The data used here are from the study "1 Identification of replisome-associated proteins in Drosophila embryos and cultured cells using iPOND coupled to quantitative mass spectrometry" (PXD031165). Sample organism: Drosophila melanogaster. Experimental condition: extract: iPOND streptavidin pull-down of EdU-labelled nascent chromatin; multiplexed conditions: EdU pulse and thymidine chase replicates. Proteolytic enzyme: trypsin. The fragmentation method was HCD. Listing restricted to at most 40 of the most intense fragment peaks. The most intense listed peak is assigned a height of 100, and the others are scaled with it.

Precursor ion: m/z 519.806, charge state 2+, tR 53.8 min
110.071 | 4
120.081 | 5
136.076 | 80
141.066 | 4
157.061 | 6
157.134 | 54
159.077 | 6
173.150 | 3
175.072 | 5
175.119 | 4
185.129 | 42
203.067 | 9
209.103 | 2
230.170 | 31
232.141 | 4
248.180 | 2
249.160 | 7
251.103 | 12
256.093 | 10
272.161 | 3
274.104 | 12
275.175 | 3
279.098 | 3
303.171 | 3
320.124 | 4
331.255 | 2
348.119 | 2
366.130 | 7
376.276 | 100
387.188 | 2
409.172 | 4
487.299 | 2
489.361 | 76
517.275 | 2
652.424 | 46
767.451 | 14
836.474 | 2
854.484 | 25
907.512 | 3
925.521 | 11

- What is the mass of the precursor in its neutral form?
  1037.597 Da. Working: subtract the proton mass 1.00728 from the m/z, then multiply by 2.

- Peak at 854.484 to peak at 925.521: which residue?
  The residue matching the gap of 71.037 is alanine (A), residue mass 71.037.

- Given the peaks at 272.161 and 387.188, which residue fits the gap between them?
  The interval measures 115.027 and matches aspartate (D), residue mass 115.027.

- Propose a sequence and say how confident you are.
  - IASDYLK[TMT6plex] 99%

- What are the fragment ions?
  136.08 (Imm-Y), 141.07 (internal-AS-H2O), 157.13 (a2), 159.08 (internal-AS), 175.07 (internal-SD-CO), 185.13 (b2), 203.07 (internal-SD), 230.17 (whole tag), 251.10 (internal-DY-CO), 256.09 (internal-ASD-H2O), 272.16 (b3), 274.10 (internal-ASD), 279.10 (internal-DY), 348.12 (internal-SDY-H2O), 366.13 (internal-SDY), 376.28 (y1), 387.19 (b4), 489.36 (y2), 652.42 (y3), 767.45 (y4), 836.47 (y5-H2O), 854.48 (y5), 907.51 (y6-H2O), 925.52 (y6)

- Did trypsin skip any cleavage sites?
  None were missed.

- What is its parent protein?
  Small ribosomal subunit protein eS1 (RpS3A, P55830), residues 57 to 63.

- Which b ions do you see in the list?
  b2, b3 and b4.

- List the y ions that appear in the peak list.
  y1, y2, y3, y4, y5 and y6.